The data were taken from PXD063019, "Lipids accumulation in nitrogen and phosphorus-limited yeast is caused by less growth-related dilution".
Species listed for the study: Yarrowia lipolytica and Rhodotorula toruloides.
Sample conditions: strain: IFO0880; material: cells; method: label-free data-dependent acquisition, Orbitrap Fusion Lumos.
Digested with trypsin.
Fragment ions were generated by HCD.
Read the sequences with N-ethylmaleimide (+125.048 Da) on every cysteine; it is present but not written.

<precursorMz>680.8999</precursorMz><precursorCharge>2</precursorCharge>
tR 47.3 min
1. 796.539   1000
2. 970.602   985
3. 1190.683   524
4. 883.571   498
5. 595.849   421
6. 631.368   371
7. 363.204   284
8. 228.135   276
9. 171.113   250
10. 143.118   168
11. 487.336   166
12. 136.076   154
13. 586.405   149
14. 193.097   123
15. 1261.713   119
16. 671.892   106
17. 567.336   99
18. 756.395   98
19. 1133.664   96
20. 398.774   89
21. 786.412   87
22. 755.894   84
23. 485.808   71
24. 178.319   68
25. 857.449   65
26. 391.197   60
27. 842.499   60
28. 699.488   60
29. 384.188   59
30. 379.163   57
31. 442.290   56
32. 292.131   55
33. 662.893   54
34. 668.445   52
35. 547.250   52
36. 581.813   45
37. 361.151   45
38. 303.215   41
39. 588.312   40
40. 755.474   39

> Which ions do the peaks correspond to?
136.076 immonium Y | 143.118 a2 | 171.113 b2 | 228.135 b3 | 292.131 internal AGY | 303.215 y2 | 363.204 a4 | 379.163 internal AGYS | 391.197 b4 | 398.774 y7++ | 442.290 y8++ | 485.808 y9++ | 487.336 y4 | 547.250 b6-H2O | 567.336 y10++ | 586.405 y5 | 595.849 y11++ | 631.368 y12++ | 671.892 precursor-H2O++ | 699.488 y6 | 796.539 y7 | 883.571 y8 | 970.602 y9 | 1133.664 y10 | 1190.683 y11 | 1261.713 y12

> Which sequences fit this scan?
- VAGYSSPIVALRK	almost certain

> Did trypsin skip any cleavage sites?
Yes, 1; the enzyme did not cut after R12.

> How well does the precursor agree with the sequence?
That is an error of -1.6 ppm, since the calculated m/z is 680.9010.

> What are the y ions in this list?
y2, y4, y5, y6, y7, y8, y9, y10, y11 and y12.